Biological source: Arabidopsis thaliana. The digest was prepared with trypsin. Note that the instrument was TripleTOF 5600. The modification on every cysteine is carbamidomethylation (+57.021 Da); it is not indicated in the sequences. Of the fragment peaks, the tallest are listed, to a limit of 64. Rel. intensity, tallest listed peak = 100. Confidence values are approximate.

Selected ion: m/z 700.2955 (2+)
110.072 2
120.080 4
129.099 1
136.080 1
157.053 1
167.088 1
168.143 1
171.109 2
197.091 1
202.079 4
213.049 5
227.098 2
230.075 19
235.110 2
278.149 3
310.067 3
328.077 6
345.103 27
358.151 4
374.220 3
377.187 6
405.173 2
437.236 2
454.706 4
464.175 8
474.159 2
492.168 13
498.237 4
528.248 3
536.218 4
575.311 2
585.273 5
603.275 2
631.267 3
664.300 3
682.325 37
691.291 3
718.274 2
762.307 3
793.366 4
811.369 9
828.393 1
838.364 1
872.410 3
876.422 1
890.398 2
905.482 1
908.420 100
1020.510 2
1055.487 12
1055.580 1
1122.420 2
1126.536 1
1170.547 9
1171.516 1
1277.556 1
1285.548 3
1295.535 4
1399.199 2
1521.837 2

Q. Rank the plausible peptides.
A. NDDFPEPSGYMK
Certainty: firm, 99%

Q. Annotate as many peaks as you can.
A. 908.420 is y8 | 682.325 is y6 | 345.103 is b3 | 230.075 is b2 | 492.168 is b4 | 1055.487 is y9 | 811.369 is y7 | 464.175 is a4 | 328.077 is b3-17 | 585.273 is y5 | 213.049 is b2-17 | 120.080 is Imm-F | 793.366 is y7-18 | 454.706 is y8^2 | 498.237 is y4 | 536.218 is internal PSGYM | 202.079 is a2 | 691.291 is precursor-18^2 | 278.149 is y2 | 528.248 is y9^2 | 664.300 is y6-18 | 1285.548 is y11 | 474.159 is b4-18 | 1122.420 is b10 | 718.274 is b6 | 890.398 is y8-18

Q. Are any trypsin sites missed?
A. There are none.